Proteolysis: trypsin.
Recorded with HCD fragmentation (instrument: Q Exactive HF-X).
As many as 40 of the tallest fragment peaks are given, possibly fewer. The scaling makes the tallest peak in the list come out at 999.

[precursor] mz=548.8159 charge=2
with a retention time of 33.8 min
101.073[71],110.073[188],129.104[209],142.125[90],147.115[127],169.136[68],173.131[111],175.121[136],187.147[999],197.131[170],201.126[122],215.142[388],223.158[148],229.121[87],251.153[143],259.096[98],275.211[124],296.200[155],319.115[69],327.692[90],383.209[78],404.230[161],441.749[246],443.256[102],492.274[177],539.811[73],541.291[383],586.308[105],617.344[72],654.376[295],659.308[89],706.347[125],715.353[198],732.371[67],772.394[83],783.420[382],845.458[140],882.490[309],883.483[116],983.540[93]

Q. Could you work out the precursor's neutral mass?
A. 1095.617 Da, found by subtracting 1.00728 from the m/z and multiplying the difference by 2.

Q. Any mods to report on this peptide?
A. No modifications to list.

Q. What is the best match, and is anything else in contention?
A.
1. LTVEIHTQR, 99%

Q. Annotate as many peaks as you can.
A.
101.073 Imm-Q
110.073 Imm-H
173.131 int TV-CO
175.121 y1
187.147 a2
197.131 b2-H2O
201.126 int TV
215.142 b2
223.158 int IH-CO
229.121 int VE
251.153 int IH
296.200 b3-H2O
327.692 y5++
383.209 y6-H2O++
404.230 y3
441.749 y7++
443.256 b4
492.274 y8++
539.811 precursor-H2O++
541.291 y4
654.376 y5
783.420 y6
882.490 y7
983.540 y8

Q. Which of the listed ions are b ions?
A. b2 and b4.

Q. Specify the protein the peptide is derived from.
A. UPF0237 protein KII88_06340 (KII88_06340, A0AB35G022, Leuconostoc gelidum), residues 72 to 80; the same sequence is also encoded elsewhere (other genes: 1).

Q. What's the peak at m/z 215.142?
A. m/z 215.142 is assigned as b2, that is, the first 2 residues (LT), charge 1+.